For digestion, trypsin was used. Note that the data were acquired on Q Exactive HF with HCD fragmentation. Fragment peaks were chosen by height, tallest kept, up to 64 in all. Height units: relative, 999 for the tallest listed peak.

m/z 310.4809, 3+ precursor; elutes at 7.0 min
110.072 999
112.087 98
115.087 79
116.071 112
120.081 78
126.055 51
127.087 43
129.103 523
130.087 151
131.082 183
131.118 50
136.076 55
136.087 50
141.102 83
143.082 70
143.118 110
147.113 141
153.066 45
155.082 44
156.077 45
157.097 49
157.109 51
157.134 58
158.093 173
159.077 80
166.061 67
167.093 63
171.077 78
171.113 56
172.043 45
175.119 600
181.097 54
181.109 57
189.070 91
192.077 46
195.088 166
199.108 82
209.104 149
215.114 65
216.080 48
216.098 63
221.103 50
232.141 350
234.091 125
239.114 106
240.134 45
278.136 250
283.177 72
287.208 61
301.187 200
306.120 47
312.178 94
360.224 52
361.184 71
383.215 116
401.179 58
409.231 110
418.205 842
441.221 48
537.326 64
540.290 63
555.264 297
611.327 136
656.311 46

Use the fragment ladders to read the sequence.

The 3+ precursor at m/z 310.4809 corresponds to a neutral mass of 928.421 Da.

y series, read from the C-terminus, starting from water plus a proton (19.018):
y1 175.119: +156.101 = R
y2 232.141: +57.022 = G
y3 361.184: +129.043 = E
y4 418.205: +57.021 = G
y5 555.264: +137.059 = H
y6 656.311: +101.047 = T
Between the last y ion and the whole peptide (MH+): 273.12 = a gap that could be C(+57.02) + L/I, or S + W

So far the sequence reads <gap 273.12>THGEGR, with masses in place of the unread parts.

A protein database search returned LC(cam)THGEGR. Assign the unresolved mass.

LC(cam) weighs 273.115, for the gap of 273.12.
Its calculated mass is 928.418 Da, and the precursor gives 928.421.

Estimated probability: 99%
Annotated peaks: y1 +R 175.119 | y2 +G 232.141 | y3 +E 361.184 | y3^2 181.097 | y4 +G 418.205 | y5 +H 555.264 | y5^2 278.136 | y6 +T 656.311 | y1-H2O 157.109 | y1-NH3 158.093 | y2-NH3 215.114 | y4-NH3 401.179 | int(HG-CO) 167.093 | int(HG) 195.088 | int(TH-H2O) 221.103 | int(TH) 239.114 | immonium H 110.072 | immonium R-NH3 112.087